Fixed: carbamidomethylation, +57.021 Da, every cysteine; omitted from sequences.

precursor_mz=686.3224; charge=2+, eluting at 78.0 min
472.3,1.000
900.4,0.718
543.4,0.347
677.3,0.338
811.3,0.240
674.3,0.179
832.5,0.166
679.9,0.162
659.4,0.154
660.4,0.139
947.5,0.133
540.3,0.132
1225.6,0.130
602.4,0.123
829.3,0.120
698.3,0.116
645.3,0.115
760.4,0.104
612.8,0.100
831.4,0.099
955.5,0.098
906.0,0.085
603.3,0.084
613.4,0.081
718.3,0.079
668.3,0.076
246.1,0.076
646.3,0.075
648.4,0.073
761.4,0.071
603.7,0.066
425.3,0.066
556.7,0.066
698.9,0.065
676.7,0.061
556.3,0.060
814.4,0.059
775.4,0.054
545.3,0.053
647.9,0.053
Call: [Gln->pyro-Glu]-QAEIDGTMAPEVK, 0.99
Formula: C58H94N14O22S | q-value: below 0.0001 | Protein: Uncharacterized protein (AB1Y20_004177, A0AB34J760) | Location: 71-83 | Organism: Prymnesium parvum
Fragment assignments: 246.1 y(2), 425.3 b(4), 472.3 y(4), 540.3 b(5), 543.4 y(5), 674.3 y(6), 677.3 precursor-H2O++, 698.3 b(7), 775.4 y(7), 811.3 b(8)-H2O, 814.4 y(8)-H2O, 829.3 b(8), 832.5 y(8), 900.4 b(9), 947.5 y(9), 1225.6 b(12)

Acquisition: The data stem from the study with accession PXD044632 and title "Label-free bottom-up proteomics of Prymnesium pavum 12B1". Species sampled: Prymnesium parvum. Recorded for this sample: strain: 12B1; material: lyophilized cell pellet; extract: tryptic peptides (urea/SDS lysate). Proteins were digested with trypsin. Tandem mass spectra were obtained on Orbitrap Fusion by means of CID fragmentation. Low-resolution MS/MS; allow 0.5 m/z on fragment masses.